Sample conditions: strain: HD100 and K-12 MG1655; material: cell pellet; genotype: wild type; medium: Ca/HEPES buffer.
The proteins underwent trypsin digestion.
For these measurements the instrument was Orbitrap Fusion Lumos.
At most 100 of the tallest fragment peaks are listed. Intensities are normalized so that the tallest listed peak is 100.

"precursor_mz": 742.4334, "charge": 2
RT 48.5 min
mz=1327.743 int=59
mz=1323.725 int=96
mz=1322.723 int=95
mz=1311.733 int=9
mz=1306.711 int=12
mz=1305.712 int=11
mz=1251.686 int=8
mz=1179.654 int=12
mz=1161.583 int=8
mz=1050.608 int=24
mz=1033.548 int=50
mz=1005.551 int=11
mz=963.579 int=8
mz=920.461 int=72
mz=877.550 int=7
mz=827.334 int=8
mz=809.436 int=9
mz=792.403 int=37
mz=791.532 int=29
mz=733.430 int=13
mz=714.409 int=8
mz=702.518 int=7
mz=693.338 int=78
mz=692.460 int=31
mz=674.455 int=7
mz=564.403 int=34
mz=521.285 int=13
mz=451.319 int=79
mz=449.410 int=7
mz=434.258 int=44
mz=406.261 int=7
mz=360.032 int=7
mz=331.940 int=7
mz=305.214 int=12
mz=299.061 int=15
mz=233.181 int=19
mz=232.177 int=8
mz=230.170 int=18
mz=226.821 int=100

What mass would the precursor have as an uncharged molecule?
M = (m/z − 1.00728) × 2 = 1482.852 Da.

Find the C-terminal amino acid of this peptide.
The residue is lysine (K).

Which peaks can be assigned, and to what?
* 451.319 = y_1 +K(+304.21)
* 564.403 = y_2 +I
* 692.460 = y_3 +Q
* 791.532 = y_4 +V
* 963.579 = y_6 +GD
* 1050.608 = y_7 +S
* 434.258 = b_1 +(+304.21)-E
* 521.285 = b_2 +S
* 693.338 = b_4 +GD
* 792.403 = b_5 +V
* 920.461 = b_6 +Q
* 1033.548 = b_7 +I
* 406.261 = a_1
* 1005.551 = a_7
* 733.430 = parent-H2O(2+)
* 305.214 = cleaved tag

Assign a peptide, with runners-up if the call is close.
{"(+304.21)-ESGDVQIK(+304.21)": "very strong, 99%"}

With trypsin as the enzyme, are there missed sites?
No missed cleavages.

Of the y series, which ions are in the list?
y1, y2, y3, y4, y6 and y7.

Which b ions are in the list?
b1, b2, b4, b5, b6 and b7.

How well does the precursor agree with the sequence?
Taking 742.4342 as the calculated m/z, the error equals -1.1 ppm.